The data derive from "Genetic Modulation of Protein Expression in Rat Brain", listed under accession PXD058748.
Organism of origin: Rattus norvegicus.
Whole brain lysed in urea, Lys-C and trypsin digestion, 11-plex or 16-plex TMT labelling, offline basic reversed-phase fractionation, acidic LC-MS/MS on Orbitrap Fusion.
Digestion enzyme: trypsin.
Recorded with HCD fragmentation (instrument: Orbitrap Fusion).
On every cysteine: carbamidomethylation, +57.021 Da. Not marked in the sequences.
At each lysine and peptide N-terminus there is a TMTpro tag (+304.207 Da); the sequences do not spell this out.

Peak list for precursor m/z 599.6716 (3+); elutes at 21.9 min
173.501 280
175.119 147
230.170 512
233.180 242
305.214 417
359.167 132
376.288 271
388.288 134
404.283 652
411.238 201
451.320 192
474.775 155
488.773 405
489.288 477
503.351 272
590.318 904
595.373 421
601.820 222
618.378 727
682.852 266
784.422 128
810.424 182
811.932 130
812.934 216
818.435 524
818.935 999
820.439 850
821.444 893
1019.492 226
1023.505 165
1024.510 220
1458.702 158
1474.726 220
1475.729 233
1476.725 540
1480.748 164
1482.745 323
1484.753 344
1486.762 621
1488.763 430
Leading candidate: VVDSDRPEGSK
Conf.: 99%
Could also be: none
Mods: only the fixed ones
Chemical formula: C64[13C]14H131N17[15N]4O26
Theoretical neutral mass: 1795.9925 Da
Share of listed intensity explained: 48%
Protein: Cadherin-13 (Cdh13, F1M7X3)
Observed mass: 1795.993 Da
Annotation:
173.501 280 unknown
175.119 147 unknown
230.170 512 unknown
233.180 242 unknown
305.214 417 whole tag
359.167 132 int SDR
376.288 271 a1
388.288 134 unknown
404.283 652 b1
411.238 201 y5 2+
451.320 192 y1
474.775 155 unknown
488.773 405 b6 2+
489.288 477 y6 2+
503.351 272 b2
590.318 904 y8 2+
595.373 421 y3
601.820 222 b8 2+
618.378 727 b3
682.852 266 unknown
784.422 128 unknown
810.424 182 unknown
811.932 130 unknown
812.934 216 unknown
818.435 524 unknown
818.935 999 unknown
820.439 850 b5
821.444 893 b5 13C
1019.492 226 unknown
1023.505 165 unknown
1024.510 220 unknown
1458.702 158 unknown
1474.726 220 unknown
1475.729 233 unknown
1476.725 540 unknown
1480.748 164 unknown
1482.745 323 unknown
1484.753 344 unknown
1486.762 621 unknown
1488.763 430 unknown